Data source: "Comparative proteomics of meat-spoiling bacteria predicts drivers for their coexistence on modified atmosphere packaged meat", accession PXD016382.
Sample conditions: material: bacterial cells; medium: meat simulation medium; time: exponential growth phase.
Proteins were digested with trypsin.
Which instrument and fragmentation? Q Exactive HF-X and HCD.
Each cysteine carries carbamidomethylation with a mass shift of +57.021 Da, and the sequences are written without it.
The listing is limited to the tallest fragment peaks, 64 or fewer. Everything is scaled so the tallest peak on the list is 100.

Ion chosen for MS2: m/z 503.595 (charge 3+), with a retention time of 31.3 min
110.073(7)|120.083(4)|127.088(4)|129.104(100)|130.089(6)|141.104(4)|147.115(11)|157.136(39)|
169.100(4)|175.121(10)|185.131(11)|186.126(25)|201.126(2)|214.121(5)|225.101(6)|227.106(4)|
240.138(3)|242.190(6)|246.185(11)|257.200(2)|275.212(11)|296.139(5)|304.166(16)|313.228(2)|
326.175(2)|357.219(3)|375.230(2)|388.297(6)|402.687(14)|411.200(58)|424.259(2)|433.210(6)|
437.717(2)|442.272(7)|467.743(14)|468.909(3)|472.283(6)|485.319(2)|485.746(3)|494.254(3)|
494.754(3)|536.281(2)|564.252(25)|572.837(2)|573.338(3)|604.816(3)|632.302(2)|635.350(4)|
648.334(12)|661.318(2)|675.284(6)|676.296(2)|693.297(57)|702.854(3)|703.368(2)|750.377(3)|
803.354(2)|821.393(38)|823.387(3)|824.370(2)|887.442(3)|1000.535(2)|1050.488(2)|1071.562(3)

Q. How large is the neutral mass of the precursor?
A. 1507.763 Da, i.e. (m/z − 1.00728) × 3.

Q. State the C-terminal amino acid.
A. K = lysine.

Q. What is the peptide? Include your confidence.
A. {"NVSHALHDYPEVK": "firm"}

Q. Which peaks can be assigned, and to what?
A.
H immonium: 110.073
y1-H2O: 129.104
y1-NH3: 130.089
y1: 147.115
a2: 186.126
b2: 214.121
y2: 246.185
y3-H2O: 357.219
y3: 375.230
b8++: 437.717
y4: 472.283
y9++: 536.281
y10++: 604.816
b11++: 632.302
y5: 635.350
y11++: 648.334
y6: 750.377
y7: 887.442
y8: 1000.535
y9: 1071.562